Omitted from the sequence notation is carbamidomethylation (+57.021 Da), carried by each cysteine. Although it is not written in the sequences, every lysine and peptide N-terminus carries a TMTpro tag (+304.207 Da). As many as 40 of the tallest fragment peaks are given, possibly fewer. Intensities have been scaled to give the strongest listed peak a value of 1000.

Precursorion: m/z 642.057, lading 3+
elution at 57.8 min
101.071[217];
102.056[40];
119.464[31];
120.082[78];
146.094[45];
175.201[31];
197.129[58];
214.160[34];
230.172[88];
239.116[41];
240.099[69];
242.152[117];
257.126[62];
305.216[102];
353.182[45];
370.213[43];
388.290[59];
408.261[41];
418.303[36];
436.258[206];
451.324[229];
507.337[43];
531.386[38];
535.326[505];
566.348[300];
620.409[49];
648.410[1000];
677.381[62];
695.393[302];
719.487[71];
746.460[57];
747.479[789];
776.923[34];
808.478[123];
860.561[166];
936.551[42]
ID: MVLVLQQLEDK [secure, 99%]
Theoretical neutral mass: 1923.1360 Da
Explained intensity: 83%
Bond coverage: 9 of 10
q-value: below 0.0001
Observed mass: 1923.149 Da
Order not shown by the fragments: none
Ion assignments:
451.324	y1
566.348	y2
695.393	y3
808.478	y4
436.258	b1
535.326	b2
648.410	b3
747.479	b4
860.561	b5
677.381	y3-H2O
408.261	a1
719.487	a4
242.152	int. LQ
257.126	int. QQ
370.213	int. LQQ
101.071	imm Q
102.056	imm E
305.216	whole tag

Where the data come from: Source organism: Mus musculus. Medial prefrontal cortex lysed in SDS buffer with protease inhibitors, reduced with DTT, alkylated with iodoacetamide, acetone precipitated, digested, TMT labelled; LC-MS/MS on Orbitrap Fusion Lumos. Experimental condition: material: medial prefrontal cortex. The protease used was trypsin. Acquisition instrument: Orbitrap Fusion Lumos.